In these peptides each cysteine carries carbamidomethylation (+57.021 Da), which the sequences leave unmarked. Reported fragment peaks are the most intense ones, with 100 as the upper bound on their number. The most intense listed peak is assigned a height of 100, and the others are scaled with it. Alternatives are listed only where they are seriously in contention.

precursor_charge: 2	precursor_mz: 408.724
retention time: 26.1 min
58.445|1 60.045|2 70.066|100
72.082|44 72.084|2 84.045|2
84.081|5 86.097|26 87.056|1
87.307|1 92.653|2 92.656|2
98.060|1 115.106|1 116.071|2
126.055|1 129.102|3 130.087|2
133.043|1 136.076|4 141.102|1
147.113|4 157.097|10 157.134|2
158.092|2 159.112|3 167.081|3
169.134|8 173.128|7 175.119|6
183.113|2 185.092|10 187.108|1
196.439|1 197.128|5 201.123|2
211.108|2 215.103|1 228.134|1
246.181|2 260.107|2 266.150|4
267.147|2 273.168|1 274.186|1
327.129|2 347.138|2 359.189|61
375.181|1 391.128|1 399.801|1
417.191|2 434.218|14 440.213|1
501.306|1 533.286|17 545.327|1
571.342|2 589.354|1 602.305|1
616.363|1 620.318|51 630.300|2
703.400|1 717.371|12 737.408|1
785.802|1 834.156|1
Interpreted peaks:
175.12,y1
274.19,y2
434.22,y3
533.29,y4
267.15,y4++
620.32,y5
717.37,y6
359.19,y6++
197.13,b2
158.09,y1-NH3
417.19,y3-NH3
602.31,y5-H2O
266.15,b3-H2O
169.13,a2
157.10,internal-PS-CO
159.11,internal-SV-CO
167.08,internal-PS-H2O
185.09,internal-PS
187.11,internal-SV
260.11,internal-VC
347.14,internal-SVC
60.05,S immonium
70.07,P immonium
72.08,V immonium
133.04,C(cam) immonium
Match: VPSVCVR
Confidence: very strong
Competing matches: n/a
Theoretical neutral mass: 815.4324 Da | Intensity explained: 78% | Bond coverage: 6 of 6 | Source protein: Galactose-specific lectin nattectin-like (LOC115584950, A0A671U4X7) | Organism: Sparus aurata | Measured neutral mass: 815.433 Da | Order not shown by the fragments: none

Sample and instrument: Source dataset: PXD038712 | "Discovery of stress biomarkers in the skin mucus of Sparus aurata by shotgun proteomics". The biological material was derived from Sparus aurata. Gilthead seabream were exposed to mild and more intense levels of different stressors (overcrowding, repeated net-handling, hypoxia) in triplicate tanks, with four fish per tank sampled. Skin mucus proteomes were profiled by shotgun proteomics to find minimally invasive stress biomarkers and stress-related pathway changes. Sample conditions: material: skin mucus; treatment: hypoxia. Proteins were proteolysed with trypsin. Instrument = Q Exactive.